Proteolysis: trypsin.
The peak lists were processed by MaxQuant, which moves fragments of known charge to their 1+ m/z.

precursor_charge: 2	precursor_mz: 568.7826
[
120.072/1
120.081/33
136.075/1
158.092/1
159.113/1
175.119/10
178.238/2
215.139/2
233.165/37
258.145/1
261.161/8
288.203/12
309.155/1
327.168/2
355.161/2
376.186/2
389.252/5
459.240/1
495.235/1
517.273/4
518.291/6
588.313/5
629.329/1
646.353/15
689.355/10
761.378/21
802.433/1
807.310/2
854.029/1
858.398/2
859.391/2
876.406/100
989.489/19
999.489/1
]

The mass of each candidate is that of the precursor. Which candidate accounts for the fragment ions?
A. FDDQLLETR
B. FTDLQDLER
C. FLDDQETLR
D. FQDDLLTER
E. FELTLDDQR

Option: C; peptide: FLDDQETLR.

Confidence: confident
Identified fragments: 175.119 is y1 +R | 288.203 is y2 +L | 389.252 is y3 +T | 518.291 is y4 +E | 646.353 is y5 +Q | 761.378 is y6 +D | 876.406 is y7 +D | 989.489 is y8 +L | 261.161 is b2 +FL | 376.186 is b3 +D | 158.092 is y1-NH3 | 629.329 is y5-NH3 | 858.398 is y7-H2O | 233.165 is a2 | 215.139 is internal TL | 120.081 is Imm-F